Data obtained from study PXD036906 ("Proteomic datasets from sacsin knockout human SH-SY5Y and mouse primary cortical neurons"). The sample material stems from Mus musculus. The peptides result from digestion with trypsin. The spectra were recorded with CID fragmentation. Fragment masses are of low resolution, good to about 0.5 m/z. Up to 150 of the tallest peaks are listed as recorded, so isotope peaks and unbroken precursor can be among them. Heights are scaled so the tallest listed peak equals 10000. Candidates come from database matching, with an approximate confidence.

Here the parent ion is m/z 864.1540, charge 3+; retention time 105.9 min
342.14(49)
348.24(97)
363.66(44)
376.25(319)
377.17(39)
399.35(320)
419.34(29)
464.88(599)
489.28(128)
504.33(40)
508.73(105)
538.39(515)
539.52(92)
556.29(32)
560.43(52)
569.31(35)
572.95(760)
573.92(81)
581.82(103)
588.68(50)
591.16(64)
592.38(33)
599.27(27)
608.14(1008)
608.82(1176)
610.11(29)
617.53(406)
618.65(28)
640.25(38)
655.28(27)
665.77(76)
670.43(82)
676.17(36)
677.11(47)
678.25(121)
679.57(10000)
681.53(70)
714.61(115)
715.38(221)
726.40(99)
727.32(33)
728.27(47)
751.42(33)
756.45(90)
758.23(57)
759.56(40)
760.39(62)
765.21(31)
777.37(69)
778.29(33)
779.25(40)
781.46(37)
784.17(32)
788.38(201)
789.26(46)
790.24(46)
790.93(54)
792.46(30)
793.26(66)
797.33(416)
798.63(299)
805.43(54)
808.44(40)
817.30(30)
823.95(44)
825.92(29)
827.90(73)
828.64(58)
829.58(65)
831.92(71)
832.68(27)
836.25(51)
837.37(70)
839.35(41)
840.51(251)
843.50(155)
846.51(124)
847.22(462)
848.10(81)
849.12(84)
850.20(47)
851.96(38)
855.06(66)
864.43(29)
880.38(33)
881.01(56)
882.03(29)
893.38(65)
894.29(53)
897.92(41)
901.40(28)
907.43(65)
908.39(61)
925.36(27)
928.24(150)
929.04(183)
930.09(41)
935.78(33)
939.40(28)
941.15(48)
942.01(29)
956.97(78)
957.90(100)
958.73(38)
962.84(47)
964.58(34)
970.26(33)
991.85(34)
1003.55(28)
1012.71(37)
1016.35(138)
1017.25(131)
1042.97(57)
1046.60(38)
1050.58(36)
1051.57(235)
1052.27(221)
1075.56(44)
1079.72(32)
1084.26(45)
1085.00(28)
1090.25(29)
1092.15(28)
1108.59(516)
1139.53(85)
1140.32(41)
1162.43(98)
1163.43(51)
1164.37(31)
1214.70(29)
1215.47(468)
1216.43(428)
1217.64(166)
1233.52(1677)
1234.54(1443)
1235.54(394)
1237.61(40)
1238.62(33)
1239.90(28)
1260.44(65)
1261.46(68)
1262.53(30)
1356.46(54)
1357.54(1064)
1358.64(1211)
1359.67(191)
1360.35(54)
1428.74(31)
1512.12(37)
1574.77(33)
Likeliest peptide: [+229.1629]-INVVAAMFSAPPFPAAVSSQK[+229.1629]
Probability: 90%
PTMs: a TMT 6/10/11-plex tag on the N-terminus and a TMT 6/10/11-plex tag on K21; Chemical formula: C114[13C]8H194N26[15N]2O31S; Cleavages seen: 6 of 20; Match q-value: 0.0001; Protein match: PH and SEC7 domain-containing protein 1 (Psd, Q5DTT2); Location: 864-884; Observed mass: 2589.440 Da
Interpreted peaks: y1+ at 376.25 | y1+ 13C at 377.17 | b6++ at 399.35 | b7++ at 464.88 | b10-H2O++ at 608.14 | b10++ at 617.53 | y11++ at 679.57 | y12++ at 715.38 | b13++ at 788.38 | b6+ at 797.33 | b10-H2O+ at 1215.47 | b10-H2O+ 13C at 1216.43 | b10+ at 1233.52 | b10+ 13C at 1234.54 | y11+ at 1357.54